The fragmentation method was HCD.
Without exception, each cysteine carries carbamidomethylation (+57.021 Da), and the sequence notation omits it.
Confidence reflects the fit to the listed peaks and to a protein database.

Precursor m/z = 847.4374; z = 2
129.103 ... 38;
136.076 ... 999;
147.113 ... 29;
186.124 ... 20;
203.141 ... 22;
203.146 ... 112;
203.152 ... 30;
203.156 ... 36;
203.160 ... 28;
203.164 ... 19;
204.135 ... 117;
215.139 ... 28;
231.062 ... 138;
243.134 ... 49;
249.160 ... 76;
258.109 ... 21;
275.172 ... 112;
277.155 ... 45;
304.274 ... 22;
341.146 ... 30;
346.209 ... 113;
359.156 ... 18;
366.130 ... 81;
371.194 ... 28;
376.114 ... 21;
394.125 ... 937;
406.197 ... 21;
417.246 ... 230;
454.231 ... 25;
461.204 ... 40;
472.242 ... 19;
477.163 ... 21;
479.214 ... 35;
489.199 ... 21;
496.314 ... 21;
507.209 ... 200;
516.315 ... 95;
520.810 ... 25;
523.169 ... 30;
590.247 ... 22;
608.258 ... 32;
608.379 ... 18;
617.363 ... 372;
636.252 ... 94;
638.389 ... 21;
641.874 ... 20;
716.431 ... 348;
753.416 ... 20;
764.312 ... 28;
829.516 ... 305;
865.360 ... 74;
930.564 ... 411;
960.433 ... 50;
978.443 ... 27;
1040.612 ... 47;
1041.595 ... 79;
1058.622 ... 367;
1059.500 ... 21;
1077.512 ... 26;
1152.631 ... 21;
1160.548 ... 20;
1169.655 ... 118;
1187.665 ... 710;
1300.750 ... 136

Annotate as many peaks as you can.
136.076: immonium Y, 394.125: b3, 1187.665: y12, 930.564: y10, 617.363: y7, 1058.622: y11, 716.431: y8, 829.516: y9, 417.246: y5, 507.209: b4, 231.062: b2, 1300.750: y13, 1169.655: y12-H2O, 204.135: y2, 346.209: y4, 275.172: y3, 516.315: y6, 636.252: b5, 366.130: a3, 1041.595: y11-NH3, 249.160: internal YI-CO, 865.360: b7, 960.433: b8-H2O, 243.134: internal IE, 1040.612: y11-H2O, 277.155: internal YI, 129.103: y1-H2O, 479.214: a4, 608.258: a5, 341.146: internal EQT-H2O, 147.113: y1, 764.312: b6, 215.139: internal TL, 371.194: internal IEQ, 978.443: b8, 1077.512: b9, 520.810: y11-H2O 2+, 258.109: internal EQ, 376.114: b3-H2O, 489.199: b4-H2O, 406.197: internal YIE, 1059.500: b9-H2O, 186.124: y2-H2O, 1160.548: b10-H2O, 641.874: y13-H2O 2+, 472.242: internal IEQT, 359.156: internal EQT

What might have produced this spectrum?
- DDYIEQTLVTVAAAGK 99%

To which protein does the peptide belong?
Transcriptional repressor protein YY1 (YY1, P25490), residues 143 to 158.

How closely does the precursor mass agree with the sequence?
Theoretical m/z = 847.4358, thus error = +1.9 ppm.

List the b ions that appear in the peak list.
b2, b3, b4, b5, b6, b7, b8 and b9.